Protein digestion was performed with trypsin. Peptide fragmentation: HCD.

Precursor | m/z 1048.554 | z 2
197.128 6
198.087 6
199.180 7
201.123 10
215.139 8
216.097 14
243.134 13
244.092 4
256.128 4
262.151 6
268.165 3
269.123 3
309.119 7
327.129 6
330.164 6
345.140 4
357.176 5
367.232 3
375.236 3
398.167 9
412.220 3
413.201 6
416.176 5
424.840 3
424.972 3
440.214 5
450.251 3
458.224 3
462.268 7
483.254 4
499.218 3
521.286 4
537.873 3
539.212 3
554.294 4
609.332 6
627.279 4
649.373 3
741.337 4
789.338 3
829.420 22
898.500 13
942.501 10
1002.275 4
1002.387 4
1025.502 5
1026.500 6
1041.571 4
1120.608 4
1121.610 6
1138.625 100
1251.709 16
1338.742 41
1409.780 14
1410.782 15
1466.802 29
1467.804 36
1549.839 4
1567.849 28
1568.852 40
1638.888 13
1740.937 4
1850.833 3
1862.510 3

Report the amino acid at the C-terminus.
Residue: arginine (R).

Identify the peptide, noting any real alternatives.
#1 IENTATGASLPVLGYFSLSR | 99%

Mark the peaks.
1138.625 y10+
1338.742 y12+
1568.852 y15+ isotope
1467.804 y14+ isotope
1466.802 y14+
1567.849 y15+
829.420 y7+
1251.709 y11+
1410.782 y13+ isotope
1409.780 y13+
216.097 int NT
243.134 b2+
1638.888 y16+
201.123 int SL
942.501 y8+
215.139 a2+
462.268 y4+
262.151 y2+
327.129 int ENT-H2O
609.332 y5+
197.128 int PV
198.087 int NT-H2O
440.214 b4-H2O+
416.176 int ENTA
357.176 b3+
741.337 b8-NH3+
345.140 int ENT
1041.571 y9+
1120.608 y10-H2O+
244.092 int EN
1549.839 y15-H2O+
375.236 y3+
458.224 b4+
367.232 int PVLG